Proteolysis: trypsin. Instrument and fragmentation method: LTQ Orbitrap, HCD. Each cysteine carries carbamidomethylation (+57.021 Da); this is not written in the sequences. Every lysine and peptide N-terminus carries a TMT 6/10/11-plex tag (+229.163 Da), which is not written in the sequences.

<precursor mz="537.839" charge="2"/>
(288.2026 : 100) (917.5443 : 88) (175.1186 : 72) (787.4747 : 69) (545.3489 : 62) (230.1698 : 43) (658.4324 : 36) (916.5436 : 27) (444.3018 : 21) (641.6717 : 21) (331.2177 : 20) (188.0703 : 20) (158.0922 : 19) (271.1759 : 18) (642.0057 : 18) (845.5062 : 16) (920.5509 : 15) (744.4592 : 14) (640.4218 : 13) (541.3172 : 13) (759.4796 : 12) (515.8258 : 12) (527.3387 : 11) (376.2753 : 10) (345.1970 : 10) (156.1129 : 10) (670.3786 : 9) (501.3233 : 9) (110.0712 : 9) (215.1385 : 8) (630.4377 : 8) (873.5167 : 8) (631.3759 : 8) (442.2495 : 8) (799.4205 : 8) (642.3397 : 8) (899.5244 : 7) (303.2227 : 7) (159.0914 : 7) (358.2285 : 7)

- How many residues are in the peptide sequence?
  Residues: 7.

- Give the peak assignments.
  288.2026 -> y2; 175.1186 -> y1; 787.4747 -> b5; 545.3489 -> b3; 230.1698 -> tag ion; 658.4324 -> b4; 444.3018 -> b2; 331.2177 -> b1; 158.0922 -> y1-NH3; 271.1759 -> y2-NH3; 744.4592 -> y6; 640.4218 -> b4-H2O; 759.4796 -> a5; 527.3387 -> b3-H2O; 215.1385 -> int(LT); 630.4377 -> a4; 631.3759 -> y5; 303.2227 -> a1

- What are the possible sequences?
  - TLTIELR, probability 98%

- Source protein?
  Trimethyllysine dioxygenase, mitochondrial (TMLHE, Q9NVH6, Homo sapiens), residues 358 to 364.

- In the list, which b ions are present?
  b1, b2, b3, b4 and b5.

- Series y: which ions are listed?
  y1, y2, y5 and y6.

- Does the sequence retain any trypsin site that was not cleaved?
  The peptide contains none.